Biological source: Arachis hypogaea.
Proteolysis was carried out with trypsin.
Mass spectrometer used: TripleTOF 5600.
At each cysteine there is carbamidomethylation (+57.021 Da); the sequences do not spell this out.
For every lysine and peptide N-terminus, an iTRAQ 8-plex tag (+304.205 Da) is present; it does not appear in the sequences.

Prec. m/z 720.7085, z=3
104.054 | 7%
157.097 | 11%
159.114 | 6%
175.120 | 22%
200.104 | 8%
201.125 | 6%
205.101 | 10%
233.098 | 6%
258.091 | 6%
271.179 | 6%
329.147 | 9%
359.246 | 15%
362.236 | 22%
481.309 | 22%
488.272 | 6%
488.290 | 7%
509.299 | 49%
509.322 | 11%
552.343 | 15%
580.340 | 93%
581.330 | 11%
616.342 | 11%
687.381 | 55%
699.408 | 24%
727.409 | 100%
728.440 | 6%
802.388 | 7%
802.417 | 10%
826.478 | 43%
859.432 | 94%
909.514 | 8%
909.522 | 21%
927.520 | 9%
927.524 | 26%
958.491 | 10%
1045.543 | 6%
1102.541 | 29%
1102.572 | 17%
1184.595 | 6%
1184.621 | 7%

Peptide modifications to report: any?
None to report.

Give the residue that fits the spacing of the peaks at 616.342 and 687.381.
With a residue mass of 71.037, alanine (A) matches the gap of 71.039.

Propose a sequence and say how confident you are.
1. GFAFVTMGSVGDAQEAIR | very high, 99%

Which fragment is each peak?
104.054: immonium M, 157.097: int(VG), 175.120: y1+, 200.104: int(AQ), 201.125: int(VT), 205.101: int(TM-CO), 233.098: int(TM), 271.179: y2-NH3+, 329.147: int(AQE), 359.246: y3+, 362.236: b1+, 481.309: a2+, 488.290: y4+, 509.299: b2+, 552.343: a3+, 580.340: b3+, 616.342: y5+, 687.381: y6+, 727.409: b4+, 802.417: y7+, 826.478: b5+, 859.432: y8+, 909.514: b6-H2O+, 927.524: b6+, 958.491: y9+, 1045.543: y10+, 1102.541: y11+, 1184.595: b9-H2O+

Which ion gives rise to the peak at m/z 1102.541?
The peak at m/z 1102.541 is assigned to y11+, which represents the last 11 residues (GSVGDAQEAIR), charge 1+.